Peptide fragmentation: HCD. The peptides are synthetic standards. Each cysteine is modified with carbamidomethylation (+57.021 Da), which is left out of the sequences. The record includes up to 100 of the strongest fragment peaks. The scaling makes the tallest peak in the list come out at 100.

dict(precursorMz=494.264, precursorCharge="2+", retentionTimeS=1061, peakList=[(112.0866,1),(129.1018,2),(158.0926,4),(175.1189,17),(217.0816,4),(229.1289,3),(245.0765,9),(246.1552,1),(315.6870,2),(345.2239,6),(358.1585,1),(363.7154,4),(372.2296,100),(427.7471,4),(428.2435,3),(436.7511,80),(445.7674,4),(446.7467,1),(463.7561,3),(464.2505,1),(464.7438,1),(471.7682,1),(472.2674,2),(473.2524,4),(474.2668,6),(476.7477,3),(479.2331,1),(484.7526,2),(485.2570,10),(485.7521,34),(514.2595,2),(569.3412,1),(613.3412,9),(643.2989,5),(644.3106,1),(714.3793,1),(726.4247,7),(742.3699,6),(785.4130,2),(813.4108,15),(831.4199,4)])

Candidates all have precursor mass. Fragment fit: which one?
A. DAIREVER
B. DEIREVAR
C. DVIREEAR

Option: B; peptide: DEIREVAR.

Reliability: secure
Annotation:
m/z 372.23: y6(2+)
m/z 436.75: y7(2+)
m/z 485.75: p-NH3(2+)
m/z 175.12: y1
m/z 813.41: b7
m/z 485.26: p-H2O(2+)
m/z 245.08: b2
m/z 613.34: y5-NH3
m/z 726.42: y6-NH3
m/z 345.22: y3
m/z 742.37: b6
m/z 474.27: y4
m/z 643.30: b5
m/z 158.09: y1-NH3
m/z 363.72: y6-NH3(2+)
m/z 217.08: a2
m/z 427.75: y7-H2O(2+)
m/z 229.13: y2-NH3
m/z 514.26: b4
m/z 785.41: a7
m/z 315.69: y5(2+)
m/z 112.09: Imm-R-NH3
m/z 246.16: y2
m/z 714.38: a6
m/z 358.16: b3